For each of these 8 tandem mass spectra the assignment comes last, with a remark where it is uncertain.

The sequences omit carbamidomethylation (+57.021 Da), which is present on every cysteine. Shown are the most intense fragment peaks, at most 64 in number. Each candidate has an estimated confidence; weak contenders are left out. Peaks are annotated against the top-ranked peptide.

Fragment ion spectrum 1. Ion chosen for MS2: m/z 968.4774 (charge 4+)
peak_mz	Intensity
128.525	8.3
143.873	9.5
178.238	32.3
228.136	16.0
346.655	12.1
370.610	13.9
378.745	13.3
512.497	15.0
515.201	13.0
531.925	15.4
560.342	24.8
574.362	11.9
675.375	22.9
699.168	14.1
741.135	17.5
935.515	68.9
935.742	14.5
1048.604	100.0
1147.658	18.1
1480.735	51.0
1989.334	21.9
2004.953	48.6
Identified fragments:
- 560.342: y6
- 675.375: y7
- 935.515: y9
- 1048.604: y10
- 1147.658: y11
- 2004.953: b19
- 228.136: QV internal
Putative peptide: MLGVKDEEKPESTTATTGEVM[Oxidation]ETDQVIFLDAGALTK (35%); or M[Oxidation]LGVKDEEKPESTTATTGEVMETDQVIFLDAGALTK (25%)
Positional isomers that this scan does not fully resolve.

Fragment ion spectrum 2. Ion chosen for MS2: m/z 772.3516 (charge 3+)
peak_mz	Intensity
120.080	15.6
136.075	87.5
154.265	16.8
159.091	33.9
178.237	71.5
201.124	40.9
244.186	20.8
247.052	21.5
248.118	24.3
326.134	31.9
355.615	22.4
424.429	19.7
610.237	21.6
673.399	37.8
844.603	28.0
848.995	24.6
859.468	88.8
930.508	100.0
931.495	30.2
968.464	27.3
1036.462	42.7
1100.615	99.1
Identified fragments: -
Putative peptide: not identified

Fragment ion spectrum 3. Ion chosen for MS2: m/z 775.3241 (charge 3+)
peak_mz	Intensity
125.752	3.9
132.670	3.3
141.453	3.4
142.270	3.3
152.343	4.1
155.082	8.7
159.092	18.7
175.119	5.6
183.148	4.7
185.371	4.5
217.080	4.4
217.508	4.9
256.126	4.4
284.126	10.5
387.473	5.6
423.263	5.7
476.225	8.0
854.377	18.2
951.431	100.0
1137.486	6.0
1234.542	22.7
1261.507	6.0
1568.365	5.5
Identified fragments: -
Putative peptide: unknown

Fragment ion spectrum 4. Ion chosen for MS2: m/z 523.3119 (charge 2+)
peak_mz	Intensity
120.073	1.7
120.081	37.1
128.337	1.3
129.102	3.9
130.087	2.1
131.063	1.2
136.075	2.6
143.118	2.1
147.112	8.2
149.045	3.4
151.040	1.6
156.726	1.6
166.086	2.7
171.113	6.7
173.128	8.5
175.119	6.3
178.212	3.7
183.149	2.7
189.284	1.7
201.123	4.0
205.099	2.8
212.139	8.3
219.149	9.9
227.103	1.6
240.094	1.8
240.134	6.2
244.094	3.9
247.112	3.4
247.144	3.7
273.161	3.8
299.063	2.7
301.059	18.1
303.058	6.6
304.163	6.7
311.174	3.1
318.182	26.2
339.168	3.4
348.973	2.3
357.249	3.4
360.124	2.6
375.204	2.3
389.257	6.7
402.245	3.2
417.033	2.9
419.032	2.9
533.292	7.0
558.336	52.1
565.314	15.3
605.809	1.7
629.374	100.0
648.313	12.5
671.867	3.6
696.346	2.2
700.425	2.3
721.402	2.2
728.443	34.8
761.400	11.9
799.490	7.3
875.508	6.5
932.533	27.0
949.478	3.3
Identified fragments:
- 175.119: y1
- 402.245: y3
- 558.336: y5
- 629.374: y6
- 728.443: y7
- 875.508: y8
- 932.533: y9
- 171.113: b2
- 318.182: b3
- 143.118: a2
- 205.099: GF internal
- 219.149: FV-CO internal
- 247.144: FV internal
- 304.163: GFV internal
- 375.204: GFVA internal
- 120.081: imm. F
Putative peptide: LGFVAGVVQR (95%)
Mass error: +1.2 ppm; Organism: Trichoplusia ni

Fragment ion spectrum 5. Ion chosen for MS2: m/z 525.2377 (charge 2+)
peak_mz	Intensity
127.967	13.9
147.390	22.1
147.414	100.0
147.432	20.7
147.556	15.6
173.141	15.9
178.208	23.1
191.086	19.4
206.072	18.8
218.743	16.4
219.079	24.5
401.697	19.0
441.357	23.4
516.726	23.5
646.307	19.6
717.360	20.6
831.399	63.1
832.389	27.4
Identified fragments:
- 646.307: y5
- 717.360: y6
- 831.399: y7
- 219.079: b2
- 191.086: a2
- 516.726: parent-NH3^2+
Putative peptide: M[Oxidation]ANAEDLNR (75%)

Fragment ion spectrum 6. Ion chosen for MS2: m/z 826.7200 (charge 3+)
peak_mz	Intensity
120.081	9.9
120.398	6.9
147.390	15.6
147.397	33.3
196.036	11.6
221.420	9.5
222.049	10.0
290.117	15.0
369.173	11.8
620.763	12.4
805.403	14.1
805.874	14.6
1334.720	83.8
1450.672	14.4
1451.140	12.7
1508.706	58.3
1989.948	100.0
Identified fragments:
- 1508.706: y14
- 1989.948: y19
- 290.117: b3
- 120.081: imm. F
Putative peptide: SAMAQPPSSIPEDGMSGAFHVFSK (60%)

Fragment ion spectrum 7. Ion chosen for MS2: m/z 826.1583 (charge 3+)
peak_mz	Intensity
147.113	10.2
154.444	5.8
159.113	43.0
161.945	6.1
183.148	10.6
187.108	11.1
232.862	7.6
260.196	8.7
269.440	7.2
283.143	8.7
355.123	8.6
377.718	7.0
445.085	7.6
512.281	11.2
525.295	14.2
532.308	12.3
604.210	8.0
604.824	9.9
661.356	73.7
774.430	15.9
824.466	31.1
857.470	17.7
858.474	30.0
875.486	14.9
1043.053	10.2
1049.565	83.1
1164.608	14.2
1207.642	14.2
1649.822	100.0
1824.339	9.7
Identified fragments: -
Putative peptide: no reliable match

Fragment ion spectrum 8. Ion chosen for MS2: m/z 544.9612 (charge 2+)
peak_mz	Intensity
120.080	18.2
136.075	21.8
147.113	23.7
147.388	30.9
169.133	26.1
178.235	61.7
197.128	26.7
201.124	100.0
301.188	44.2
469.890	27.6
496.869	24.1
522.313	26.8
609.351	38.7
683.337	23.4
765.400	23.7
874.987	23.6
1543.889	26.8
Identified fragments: -
Putative peptide: no peptide assigned

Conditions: Species in the dataset: Spodoptera frugiperda and Trichoplusia ni. Protein digestion was performed with trypsin. Multiply charged fragments may be listed at their singly charged m/z, since the data were charge-deconvoluted.